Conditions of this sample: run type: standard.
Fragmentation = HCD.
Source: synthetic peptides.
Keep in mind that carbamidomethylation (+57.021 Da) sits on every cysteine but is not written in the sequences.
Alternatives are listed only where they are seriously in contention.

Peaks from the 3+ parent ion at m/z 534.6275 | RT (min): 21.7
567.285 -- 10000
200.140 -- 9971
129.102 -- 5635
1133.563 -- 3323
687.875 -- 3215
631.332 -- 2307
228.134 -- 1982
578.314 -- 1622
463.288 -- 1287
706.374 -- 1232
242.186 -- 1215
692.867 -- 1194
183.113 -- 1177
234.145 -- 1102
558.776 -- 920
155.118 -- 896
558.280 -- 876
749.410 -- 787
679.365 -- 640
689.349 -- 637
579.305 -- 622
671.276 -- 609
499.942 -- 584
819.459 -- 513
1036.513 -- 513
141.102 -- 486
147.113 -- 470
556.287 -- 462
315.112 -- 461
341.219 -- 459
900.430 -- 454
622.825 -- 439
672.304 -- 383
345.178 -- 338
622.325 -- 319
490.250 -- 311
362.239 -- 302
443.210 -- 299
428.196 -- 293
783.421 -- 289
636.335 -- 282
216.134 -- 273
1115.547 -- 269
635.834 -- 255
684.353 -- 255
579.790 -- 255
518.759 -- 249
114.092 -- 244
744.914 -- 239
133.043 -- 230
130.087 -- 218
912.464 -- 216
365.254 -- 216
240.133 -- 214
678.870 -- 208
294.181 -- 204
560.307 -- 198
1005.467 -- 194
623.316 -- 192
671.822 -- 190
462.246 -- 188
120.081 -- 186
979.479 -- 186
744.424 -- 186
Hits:
  NILKPGCLQDTKSK: 0.99
Chemical formula: C68H120N20O22S
Precursor mass error: -0.0 ppm
Matched intensity: 83%
Bond coverage: 13 of 13
Measured neutral mass: 1600.861 Da
Assignments: 147.113 = y1, 234.145 = y2, 362.239 = y3, 463.288 = y4, 578.314 = y5, 706.374 = y6, 819.459 = y7, 490.250 = y8++, 1036.513 = y9, 518.759 = y9++, 1133.563 = y10, 567.285 = y10++, 631.332 = y11++, 687.875 = y12++, 744.424 = y13++, 228.134 = b2, 341.219 = b3, 783.421 = b7, 129.102 = y1-H2O, 130.087 = y1-NH3, 216.134 = y2-H2O, 560.307 = y5-H2O, 689.349 = y6-NH3, 345.178 = y6-NH3++, 1115.547 = y10-H2O, 558.280 = y10-H2O++, 558.776 = y10-NH3++, 622.325 = y11-H2O++, 622.825 = y11-NH3++, 678.870 = y12-H2O++, 679.365 = y12-NH3++, 200.140 = a2, 242.186 = internal LK, 315.112 = internal PGC, 428.196 = internal PGCL, 443.210 = internal KPGC, 133.043 = imm(C(cam))